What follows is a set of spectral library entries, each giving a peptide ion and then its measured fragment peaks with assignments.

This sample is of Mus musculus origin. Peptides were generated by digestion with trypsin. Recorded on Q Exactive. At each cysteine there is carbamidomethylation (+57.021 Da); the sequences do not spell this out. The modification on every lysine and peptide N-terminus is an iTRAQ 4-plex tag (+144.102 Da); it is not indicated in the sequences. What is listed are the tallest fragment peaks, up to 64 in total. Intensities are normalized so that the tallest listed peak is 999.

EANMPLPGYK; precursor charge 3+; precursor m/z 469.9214
• 102.055 (31) "Imm-E"
• 104.053 (109) "Imm-M"
• 110.071 (226)
• 120.081 (96)
• 136.076 (132) "Imm-Y"
• 145.108 (167) "cleaved tag"
• 155.082 (76) "PG internal"
• 158.093 (31)
• 162.135 (28)
• 175.119 (125)
• 183.149 (52)
• 192.113 (139)
• 228.182 (43)
• 230.198 (29)
• 232.140 (40)
• 246.157 (32) "a1"
• 258.193 (53)
• 259.152 (34)
• 274.152 (62) "b1"
• 288.203 (44)
• 291.215 (522) "y1"
• 301.198 (28)
• 304.680 (174) "y4^2"
• 327.215 (383)
• 340.168 (32)
• 345.191 (35) "b2"
• 355.209 (53)
• 357.262 (45)
• 372.236 (96)
• 379.209 (66)
• 388.268 (58)
• 390.283 (53)
• 398.252 (290)
• 402.247 (42)
• 404.300 (29)
• 420.257 (34)
• 431.237 (73) "a3"
• 432.259 (51)
• 454.278 (250) "y2"
• 457.228 (41)
• 458.231 (43)
• 459.232 (999) "b3"
• 461.321 (29)
• 487.264 (45)
• 511.300 (530) "y3"
• 514.275 (62)
• 515.331 (72)
• 516.279 (55)
• 517.275 (30)
• 531.327 (97)
• 542.272 (156)
• 562.278 (299) "a4"
• 564.348 (33)
• 583.320 (39)
• 588.269 (31)
• 589.269 (36)
• 590.273 (792) "b4"
• 608.353 (682) "y4"
• 630.322 (136)
• 679.329 (45)
• 680.378 (41)
• 687.324 (41) "b5"
• 729.391 (42)
• 793.408 (43)
Chance of being right: 0.99

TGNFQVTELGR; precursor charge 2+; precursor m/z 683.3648
• 120.081 (79) "Imm-F"
• 136.076 (149)
• 145.108 (570) "cleaved tag"
• 158.092 (125) "y1-NH3"
• 175.119 (407) "y1"
• 215.114 (109) "y2-NH3"
• 218.162 (344) "a1"
• 228.182 (70)
• 231.097 (87) "TE internal"
• 232.140 (105) "y2"
• 246.091 (78)
• 246.156 (180) "b1"
• 251.102 (73)
• 276.134 (72) "FQ internal"
• 280.178 (83)
• 291.215 (392)
• 308.173 (189)
• 312.155 (59)
• 328.197 (99) "y3-NH3"
• 345.224 (399) "y3"
• 389.227 (97) "a3"
• 395.205 (104)
• 409.153 (57)
• 417.221 (361) "b3"
• 418.201 (56)
• 442.315 (57)
• 444.257 (55)
• 451.245 (736)
• 474.267 (89) "y4"
• 490.311 (60)
• 512.261 (55)
• 530.274 (227)
• 536.295 (238) "a4"
• 540.256 (87)
• 558.267 (241)
• 564.289 (242) "b4"
• 564.331 (183)
• 575.315 (256) "y5"
• 581.318 (84)
• 664.354 (66) "a5"
• 674.385 (252) "y6"
• 674.852 (129) "prec-NH3^2"
• 678.373 (242)
• 689.306 (93)
• 692.349 (376) "b5"
• 785.415 (88) "y7-NH3"
• 791.417 (118) "b6"
• 802.441 (228) "y7"
• 803.351 (243)
• 809.413 (223)
• 874.455 (72) "b7-H2O"
• 922.394 (81)
• 949.510 (213) "y8"
• 959.492 (60)
• 972.477 (114)
• 1021.507 (68) "b8"
• 1059.509 (219)
• 1063.554 (92) "y9"
• 1120.574 (521) "y10"
• 1177.596 (132)
• 1203.611 (91)
• 1204.595 (142)
• 1220.594 (57)
• 1221.624 (999)
Chance of being right: 0.99

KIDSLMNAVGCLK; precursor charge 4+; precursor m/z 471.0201
• 104.053 (137) "Imm-M"
• 110.071 (282)
• 120.081 (98)
• 133.043 (83) "Imm-C(cam)"
• 136.076 (64)
• 145.108 (131) "cleaved tag"
• 158.093 (42)
• 175.119 (34)
• 190.065 (37) "GC-CO internal"
• 201.033 (54)
• 218.059 (115) "GC internal"
• 226.119 (79)
• 228.182 (43)
• 246.091 (89) "MN internal"
• 246.127 (57)
• 246.193 (37)
• 251.150 (49)
• 269.161 (107)
• 282.668 (38) "y3^2"
• 291.215 (825) "y1"
• 301.199 (47)
• 317.128 (40) "MNA internal"
• 323.212 (409) "b3^2"
• 352.731 (37)
• 357.723 (122) "b4-H2O^2"
• 366.728 (440) "b4^2"
• 386.252 (36)
• 400.268 (84)
• 404.299 (644) "y2"
• 408.266 (47)
• 409.273 (399)
• 414.264 (244) "b5-H2O^2"
• 417.305 (36) "b1"
• 422.260 (57)
• 422.770 (67)
• 423.270 (773) "b5^2"
• 446.214 (48)
• 474.793 (95)
• 488.299 (45)
• 488.791 (381) "b6^2"
• 523.302 (61)
• 531.815 (84)
• 536.807 (35) "b7-H2O^2"
• 544.811 (53)
• 545.312 (93)
• 545.812 (999) "b7^2"
• 547.308 (55) "y3-NH3"
• 559.340 (50)
• 561.243 (398)
• 564.330 (194) "y3"
• 581.331 (212) "b8^2"
• 616.380 (62)
• 621.351 (955) "y4"
• 630.378 (45)
• 645.418 (179) "b3"
• 674.327 (155)
• 714.440 (100) "b4-H2O"
• 720.420 (57) "y5"
• 732.450 (131) "b4"
• 817.539 (81) "a5"
• 827.524 (177) "b5-H2O"
• 845.535 (310) "b5"
• 976.576 (176) "b6"
• 1090.619 (60) "b7"
Chance of being right: 0.99